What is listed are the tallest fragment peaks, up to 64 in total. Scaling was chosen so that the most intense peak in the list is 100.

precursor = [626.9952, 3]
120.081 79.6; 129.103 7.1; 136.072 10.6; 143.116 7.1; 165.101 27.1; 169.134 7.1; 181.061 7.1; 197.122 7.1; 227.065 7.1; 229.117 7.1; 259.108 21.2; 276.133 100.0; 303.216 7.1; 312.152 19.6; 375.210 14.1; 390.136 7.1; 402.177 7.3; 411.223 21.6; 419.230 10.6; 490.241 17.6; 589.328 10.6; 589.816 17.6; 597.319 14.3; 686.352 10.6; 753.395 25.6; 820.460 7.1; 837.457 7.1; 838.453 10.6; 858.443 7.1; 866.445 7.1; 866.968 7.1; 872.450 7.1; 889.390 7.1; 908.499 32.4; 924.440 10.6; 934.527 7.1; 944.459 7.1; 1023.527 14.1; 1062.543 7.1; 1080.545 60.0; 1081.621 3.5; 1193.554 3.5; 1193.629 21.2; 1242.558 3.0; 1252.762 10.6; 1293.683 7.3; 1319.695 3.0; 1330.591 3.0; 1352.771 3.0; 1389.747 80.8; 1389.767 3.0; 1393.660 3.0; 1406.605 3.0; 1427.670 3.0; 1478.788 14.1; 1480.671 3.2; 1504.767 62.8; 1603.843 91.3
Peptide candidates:
  FQVDPVLGDASNSFVKR (secure, 99%)
Modified residues: none
Calculated mass: 1877.9636 Da
Precursor mass error: +0.1 ppm
Backbone bonds with an ion: 10 of 16
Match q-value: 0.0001
Precursor neutral mass: 1877.964 Da
Fragment ions:
* 120.081 = immonium F
* 259.108 = b_2-NH3
* 276.133 = b_2
* 303.216 = y_2
* 375.210 = b_3
* 411.223 = VDPV internal
* 419.230 = y_7++
* 597.319 = y_11++
* 686.352 = b_6
* 837.457 = y_7
* 838.453 = b_8-H2O
* 866.445 = y_16++
* 908.499 = y_8
* 1023.527 = y_9
* 1062.543 = y_10-H2O
* 1080.545 = y_10
* 1193.629 = y_11
* 1389.747 = y_13
* 1504.767 = y_14
* 1603.843 = y_15

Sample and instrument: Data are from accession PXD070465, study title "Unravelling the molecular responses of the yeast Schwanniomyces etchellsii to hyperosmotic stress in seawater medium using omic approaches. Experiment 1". Schwanniomyces etchellsii was grown in freshwater-based (YPD) or seawater-based (SW-YPD) medium and sampled at different growth stages. Proteomes were compared to find molecular features behind its halotolerance. enzyme=trypsin. The measurements were made on TripleTOF 6600+.